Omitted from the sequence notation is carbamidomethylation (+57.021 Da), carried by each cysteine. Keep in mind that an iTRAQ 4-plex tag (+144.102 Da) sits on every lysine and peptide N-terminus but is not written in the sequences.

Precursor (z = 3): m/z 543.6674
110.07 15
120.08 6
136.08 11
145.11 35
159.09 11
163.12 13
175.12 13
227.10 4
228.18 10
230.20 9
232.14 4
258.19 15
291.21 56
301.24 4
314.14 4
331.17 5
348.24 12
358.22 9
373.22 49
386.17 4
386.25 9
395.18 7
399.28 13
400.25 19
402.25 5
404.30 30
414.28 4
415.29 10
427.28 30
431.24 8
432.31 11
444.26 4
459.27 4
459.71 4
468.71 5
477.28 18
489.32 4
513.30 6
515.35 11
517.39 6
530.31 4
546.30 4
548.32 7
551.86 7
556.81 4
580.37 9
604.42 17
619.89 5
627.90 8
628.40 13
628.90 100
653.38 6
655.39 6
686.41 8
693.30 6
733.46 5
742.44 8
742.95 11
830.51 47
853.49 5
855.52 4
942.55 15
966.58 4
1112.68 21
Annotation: 145.11 (whole tag), 227.10 (internal-PE), 230.20 (a(1)), 258.19 (b(1)), 291.21 (y(1)), 314.14 (internal-PES), 373.22 (b(2)), 400.25 (b(5)++), 404.30 (y(2)), 427.28 (internal-PGK), 513.30 (b(7)++), 517.39 (y(3)), 551.86 (y(7)++), 556.81 (b(8)++), 580.37 (y(8)++), 604.42 (y(4)), 619.89 (y(9)-H2O++), 628.90 (y(9)++), 653.38 (internal-PGKPE), 686.41 (y(10)++), 733.46 (y(5)), 830.51 (y(6))
ID: LDPGKPESILK (prob. 99%)
Mods: only the fixed ones; Chemical formula: C66[13C]9H129N16[15N]3O20; Precursor error: -4.3 ppm; Share of listed intensity explained: 57%; Backbone bonds with an ion: 10 of 10; Source protein: LRP chaperone MESD (Mesd, Q9ERE7); Protein positions: 87-97; Species: Mus musculus; Order not fixed by the main ion series: none

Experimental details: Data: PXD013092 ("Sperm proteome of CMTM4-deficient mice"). The material is from Mus musculus. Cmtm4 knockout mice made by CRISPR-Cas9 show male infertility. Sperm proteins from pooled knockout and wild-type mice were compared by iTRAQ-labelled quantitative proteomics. Proteolysis was carried out with trypsin. The spectra were recorded on Q Exactive.